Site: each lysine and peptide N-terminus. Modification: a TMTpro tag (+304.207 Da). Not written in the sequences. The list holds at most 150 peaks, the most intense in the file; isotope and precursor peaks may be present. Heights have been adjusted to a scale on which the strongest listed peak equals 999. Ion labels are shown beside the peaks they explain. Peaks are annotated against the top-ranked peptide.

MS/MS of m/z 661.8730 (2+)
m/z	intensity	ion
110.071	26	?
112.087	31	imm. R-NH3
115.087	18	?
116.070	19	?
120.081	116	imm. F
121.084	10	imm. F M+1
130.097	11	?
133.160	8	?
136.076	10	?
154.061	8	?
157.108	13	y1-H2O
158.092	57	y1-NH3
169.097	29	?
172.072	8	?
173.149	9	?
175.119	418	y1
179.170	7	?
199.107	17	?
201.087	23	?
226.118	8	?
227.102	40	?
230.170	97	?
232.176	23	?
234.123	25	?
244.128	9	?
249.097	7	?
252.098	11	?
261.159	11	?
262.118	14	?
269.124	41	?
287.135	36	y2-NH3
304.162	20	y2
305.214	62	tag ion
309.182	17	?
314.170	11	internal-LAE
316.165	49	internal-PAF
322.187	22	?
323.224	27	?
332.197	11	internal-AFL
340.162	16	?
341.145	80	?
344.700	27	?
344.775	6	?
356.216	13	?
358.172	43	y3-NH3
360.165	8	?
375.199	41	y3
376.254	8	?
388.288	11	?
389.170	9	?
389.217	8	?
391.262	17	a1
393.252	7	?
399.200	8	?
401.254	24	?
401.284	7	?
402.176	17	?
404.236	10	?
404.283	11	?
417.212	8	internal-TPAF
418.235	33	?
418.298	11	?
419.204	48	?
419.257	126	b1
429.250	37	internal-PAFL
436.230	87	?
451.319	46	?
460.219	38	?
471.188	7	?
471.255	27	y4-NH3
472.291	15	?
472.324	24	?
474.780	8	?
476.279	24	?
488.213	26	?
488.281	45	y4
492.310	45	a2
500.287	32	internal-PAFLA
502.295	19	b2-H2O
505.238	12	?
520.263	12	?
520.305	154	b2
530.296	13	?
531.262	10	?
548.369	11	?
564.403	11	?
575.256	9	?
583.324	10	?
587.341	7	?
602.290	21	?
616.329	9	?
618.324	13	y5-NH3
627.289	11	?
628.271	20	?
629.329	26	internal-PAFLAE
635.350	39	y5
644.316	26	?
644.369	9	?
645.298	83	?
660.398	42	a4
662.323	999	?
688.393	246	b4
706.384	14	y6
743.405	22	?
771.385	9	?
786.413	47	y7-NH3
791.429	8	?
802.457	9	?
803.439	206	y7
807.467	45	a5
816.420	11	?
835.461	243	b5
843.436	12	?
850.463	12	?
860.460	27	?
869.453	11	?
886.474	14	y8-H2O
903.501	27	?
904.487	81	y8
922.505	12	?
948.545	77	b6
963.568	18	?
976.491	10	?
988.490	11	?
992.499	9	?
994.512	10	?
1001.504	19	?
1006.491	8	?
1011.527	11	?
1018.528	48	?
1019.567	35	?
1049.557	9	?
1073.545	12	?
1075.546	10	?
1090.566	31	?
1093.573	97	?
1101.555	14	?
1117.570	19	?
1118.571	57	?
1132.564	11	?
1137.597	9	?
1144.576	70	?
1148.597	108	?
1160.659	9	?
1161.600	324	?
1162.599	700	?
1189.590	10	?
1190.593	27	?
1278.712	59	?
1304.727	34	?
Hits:
1. NTPAFLAER (99%)
Mods: only the fixed ones | Precursor error: -0.0 ppm | Explained intensity: 36% | Bond coverage: 8 of 8 | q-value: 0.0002 | Neutral mass: 1321.731 Da | Residues whose order the peaks leave open: none

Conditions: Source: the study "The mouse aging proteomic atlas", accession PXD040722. Sample organism: Mus musculus. The sample: strain: C57BL/6J; genotype: wild type; mixed in run: ages 6, 15, 24 and 30 months. The digestion used trypsin. Instrument used: Orbitrap Fusion Lumos.